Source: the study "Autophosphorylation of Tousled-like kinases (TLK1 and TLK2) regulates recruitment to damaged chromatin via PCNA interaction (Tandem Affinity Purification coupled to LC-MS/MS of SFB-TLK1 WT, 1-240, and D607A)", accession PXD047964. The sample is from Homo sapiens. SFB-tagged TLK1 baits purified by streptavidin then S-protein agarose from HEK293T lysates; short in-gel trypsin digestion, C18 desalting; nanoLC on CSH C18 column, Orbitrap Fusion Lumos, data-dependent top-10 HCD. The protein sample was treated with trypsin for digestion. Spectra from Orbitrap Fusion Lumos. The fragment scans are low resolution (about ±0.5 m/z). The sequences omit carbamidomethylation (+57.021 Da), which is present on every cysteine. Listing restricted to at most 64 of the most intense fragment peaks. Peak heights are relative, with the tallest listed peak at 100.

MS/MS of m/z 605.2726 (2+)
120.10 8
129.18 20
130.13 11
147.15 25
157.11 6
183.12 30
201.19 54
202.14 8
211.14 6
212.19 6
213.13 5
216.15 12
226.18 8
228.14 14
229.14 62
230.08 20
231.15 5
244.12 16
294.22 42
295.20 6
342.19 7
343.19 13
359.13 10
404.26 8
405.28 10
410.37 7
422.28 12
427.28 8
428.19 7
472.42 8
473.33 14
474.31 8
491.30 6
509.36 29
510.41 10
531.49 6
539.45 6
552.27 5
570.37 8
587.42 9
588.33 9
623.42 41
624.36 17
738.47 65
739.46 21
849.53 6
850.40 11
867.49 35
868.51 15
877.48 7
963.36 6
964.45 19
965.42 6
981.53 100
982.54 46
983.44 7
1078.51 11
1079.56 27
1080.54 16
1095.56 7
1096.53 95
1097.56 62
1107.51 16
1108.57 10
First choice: IN(+0.98)NEDNSQFK
Confidence: 90%
Competing matches: INN(+0.98)EDNSQFK (confidence 5%)
Modifications: deamidation on N2
Error: -0.2 ppm
Bond coverage: 9 of 9
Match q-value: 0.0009
Source protein: Serine/threonine-protein kinase tousled-like 1 (TLK1, Q9UKI8)
Protein's organism: Homo sapiens
Stretches of unproven order: none
Matched peaks, assuming the first: {"981.53": "y8", "1096.53": "y9", "738.47": "y6", "229.14": "b2", "1097.56": "y9 M+1", "201.19": "a2", "982.54": "y8 M+1", "294.22": "y2", "623.42": "y5", "867.49": "y7", "509.36": "y4", "1079.56": "y9-NH3", "147.15": "y1", "739.46": "y6 M+1", "129.18": "y1-H2O", "964.45": "y8-NH3", "624.36": "y5 M+1", "1080.54": "y9-NH3 M+1", "868.51": "y7 M+1", "343.19": "b3", "422.28": "y3", "1078.51": "y9-H2O", "850.40": "y7-NH3", "405.28": "y3-NH3", "510.41": "y4 M+1", "587.42": "b5", "120.10": "imm. F", "404.26": "y3-H2O", "472.42": "b4", "570.37": "b5-NH3", "211.14": "b2-H2O", "849.53": "y7-H2O", "965.42": "y8-NH3 M+1", "963.36": "y8-H2O"}